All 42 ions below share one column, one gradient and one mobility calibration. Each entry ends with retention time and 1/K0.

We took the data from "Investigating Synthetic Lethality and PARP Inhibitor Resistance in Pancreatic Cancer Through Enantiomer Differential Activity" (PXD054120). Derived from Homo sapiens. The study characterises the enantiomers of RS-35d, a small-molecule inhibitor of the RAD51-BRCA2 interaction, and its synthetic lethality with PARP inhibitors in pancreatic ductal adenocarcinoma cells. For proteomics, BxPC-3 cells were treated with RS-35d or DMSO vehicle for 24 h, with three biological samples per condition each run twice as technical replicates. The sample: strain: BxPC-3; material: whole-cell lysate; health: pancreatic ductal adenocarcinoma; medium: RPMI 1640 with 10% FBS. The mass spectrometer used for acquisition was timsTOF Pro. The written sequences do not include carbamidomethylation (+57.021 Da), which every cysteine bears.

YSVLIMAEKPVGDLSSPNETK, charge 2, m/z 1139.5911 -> 1/K0 1.283, RT 38.3 min
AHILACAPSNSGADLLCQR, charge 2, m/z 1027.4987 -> 1/K0 1.169, RT 30.8 min
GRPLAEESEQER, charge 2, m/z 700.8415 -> 1/K0 0.948, RT 13.0 min
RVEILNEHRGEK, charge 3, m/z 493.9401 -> 1/K0 0.813, RT 12.4 min
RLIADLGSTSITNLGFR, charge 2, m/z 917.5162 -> 1/K0 1.160, RT 42.5 min
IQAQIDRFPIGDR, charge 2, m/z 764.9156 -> 1/K0 1.044, RT 30.8 min
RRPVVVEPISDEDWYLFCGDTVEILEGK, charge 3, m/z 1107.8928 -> 1/K0 1.078, RT 52.1 min
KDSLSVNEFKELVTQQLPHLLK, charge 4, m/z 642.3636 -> 1/K0 0.919, RT 48.2 min
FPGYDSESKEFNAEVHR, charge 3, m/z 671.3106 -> 1/K0 0.905, RT 27.6 min
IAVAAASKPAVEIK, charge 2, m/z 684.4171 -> 1/K0 1.044, RT 24.3 min
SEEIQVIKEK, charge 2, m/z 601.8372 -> 1/K0 0.928, RT 28.5 min
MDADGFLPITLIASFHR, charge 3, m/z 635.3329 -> 1/K0 0.921, RT 57.3 min
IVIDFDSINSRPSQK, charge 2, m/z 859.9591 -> 1/K0 1.132, RT 33.4 min
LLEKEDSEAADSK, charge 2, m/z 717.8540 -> 1/K0 1.010, RT 14.9 min
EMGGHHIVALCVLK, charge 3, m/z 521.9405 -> 1/K0 0.865, RT 28.3 min
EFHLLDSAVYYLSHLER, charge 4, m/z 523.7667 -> 1/K0 0.851, RT 55.6 min
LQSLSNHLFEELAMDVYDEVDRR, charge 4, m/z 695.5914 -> 1/K0 0.938, RT 56.1 min
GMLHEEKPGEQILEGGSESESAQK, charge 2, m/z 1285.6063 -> 1/K0 1.252, RT 24.7 min
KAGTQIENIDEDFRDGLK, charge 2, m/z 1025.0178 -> 1/K0 1.155, RT 31.8 min
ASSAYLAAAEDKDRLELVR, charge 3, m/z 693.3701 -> 1/K0 0.951, RT 31.3 min
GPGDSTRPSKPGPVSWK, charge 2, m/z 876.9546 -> 1/K0 1.088, RT 18.6 min
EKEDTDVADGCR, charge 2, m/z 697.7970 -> 1/K0 0.948, RT 12.7 min
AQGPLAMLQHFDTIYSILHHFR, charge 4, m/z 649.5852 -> 1/K0 0.883, RT 55.1 min
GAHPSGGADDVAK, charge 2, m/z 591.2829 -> 1/K0 0.908, RT 7.5 min
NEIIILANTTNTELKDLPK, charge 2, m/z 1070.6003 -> 1/K0 1.348, RT 43.2 min
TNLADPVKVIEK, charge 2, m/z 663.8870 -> 1/K0 0.969, RT 28.6 min
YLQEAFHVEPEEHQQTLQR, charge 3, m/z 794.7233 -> 1/K0 0.961, RT 27.4 min
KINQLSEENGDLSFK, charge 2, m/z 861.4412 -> 1/K0 1.095, RT 27.4 min
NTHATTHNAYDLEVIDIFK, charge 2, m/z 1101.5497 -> 1/K0 1.258, RT 41.4 min
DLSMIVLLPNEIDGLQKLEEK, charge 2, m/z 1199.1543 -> 1/K0 1.326, RT 57.8 min
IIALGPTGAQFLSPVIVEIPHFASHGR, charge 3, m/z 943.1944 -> 1/K0 1.216, RT 52.5 min
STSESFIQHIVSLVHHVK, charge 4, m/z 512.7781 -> 1/K0 0.778, RT 43.7 min
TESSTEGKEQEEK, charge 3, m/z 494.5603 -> 1/K0 0.800, RT 7.2 min
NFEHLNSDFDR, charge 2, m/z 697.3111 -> 1/K0 0.979, RT 25.4 min
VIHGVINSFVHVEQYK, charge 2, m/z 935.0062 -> 1/K0 1.232, RT 32.4 min
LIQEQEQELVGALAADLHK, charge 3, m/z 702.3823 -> 1/K0 0.987, RT 46.8 min
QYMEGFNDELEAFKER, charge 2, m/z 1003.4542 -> 1/K0 1.178, RT 39.0 min
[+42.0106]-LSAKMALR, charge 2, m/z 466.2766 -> 1/K0 0.822, RT 19.4 min
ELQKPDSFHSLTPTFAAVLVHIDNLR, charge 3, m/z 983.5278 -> 1/K0 1.221, RT 49.3 min
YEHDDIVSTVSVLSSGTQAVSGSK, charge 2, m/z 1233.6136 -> 1/K0 1.277, RT 39.6 min
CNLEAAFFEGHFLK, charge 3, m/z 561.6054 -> 1/K0 0.872, RT 44.2 min
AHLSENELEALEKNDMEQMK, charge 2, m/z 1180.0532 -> 1/K0 1.255, RT 33.1 min